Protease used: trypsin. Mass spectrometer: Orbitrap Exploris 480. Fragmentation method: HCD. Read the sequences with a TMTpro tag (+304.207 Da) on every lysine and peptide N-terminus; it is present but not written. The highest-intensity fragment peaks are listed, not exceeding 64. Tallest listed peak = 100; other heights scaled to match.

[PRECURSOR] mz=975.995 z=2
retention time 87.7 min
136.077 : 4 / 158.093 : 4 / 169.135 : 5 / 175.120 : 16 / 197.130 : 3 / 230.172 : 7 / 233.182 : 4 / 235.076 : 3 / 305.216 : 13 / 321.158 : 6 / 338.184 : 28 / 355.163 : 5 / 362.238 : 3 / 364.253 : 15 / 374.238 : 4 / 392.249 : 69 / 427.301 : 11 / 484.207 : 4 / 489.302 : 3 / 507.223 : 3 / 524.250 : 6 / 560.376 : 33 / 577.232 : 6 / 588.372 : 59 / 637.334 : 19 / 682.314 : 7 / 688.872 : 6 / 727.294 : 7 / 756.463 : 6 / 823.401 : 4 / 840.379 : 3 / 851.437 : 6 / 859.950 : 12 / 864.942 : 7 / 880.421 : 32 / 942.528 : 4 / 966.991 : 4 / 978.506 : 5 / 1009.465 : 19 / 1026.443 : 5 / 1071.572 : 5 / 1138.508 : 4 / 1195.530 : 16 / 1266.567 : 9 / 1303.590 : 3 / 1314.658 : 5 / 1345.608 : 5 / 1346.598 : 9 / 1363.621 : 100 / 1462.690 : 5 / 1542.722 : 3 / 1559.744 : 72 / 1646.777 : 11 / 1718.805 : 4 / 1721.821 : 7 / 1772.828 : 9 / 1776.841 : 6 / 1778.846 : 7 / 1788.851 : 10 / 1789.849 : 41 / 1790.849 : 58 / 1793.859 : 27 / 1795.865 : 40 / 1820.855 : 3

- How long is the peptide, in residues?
  Number of residues: 16.

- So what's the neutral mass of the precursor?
  1949.975 Da, obtained as 2 × (m/z − 1.00728).

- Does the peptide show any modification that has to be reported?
  No, there is none to report.

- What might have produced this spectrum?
  SPVPAGEEGGELGEYR
P(correct): 99%

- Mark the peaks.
  175.120: y1, 338.184: y2, 524.250: y4, 637.334: y5, 823.401: y7, 880.421: y8, 1009.465: y9, 1138.508: y10, 1195.530: y11, 1266.567: y12, 1363.621: y13, 682.314: y13++, 1462.690: y14, 1559.744: y15, 392.249: b1, 489.302: b2, 588.372: b3, 756.463: b5, 942.528: b7, 1071.572: b8, 1314.658: b11, 158.093: y1-NH3, 321.158: y2-NH3, 507.223: y4-NH3, 1345.608: y13-H2O, 1346.598: y13-NH3, 1542.722: y15-NH3, 364.253: a1, 560.376: a3, 966.991: precursor-H2O++, 169.135: internal-PV-CO, 197.130: internal-PV, 355.163: internal-PAGE, 484.207: internal-PAGEE, 136.077: immonium Y, 305.216: whole tag

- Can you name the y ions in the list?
  y1, y2, y4, y5, y7, y8, y9, y10, y11, y12, y13, y14 and y15.

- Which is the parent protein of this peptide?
  Vam6/Vps39-like protein (Vps39, Q8R5L3), residues 646 to 661 (other genes whose proteins hold it: 1).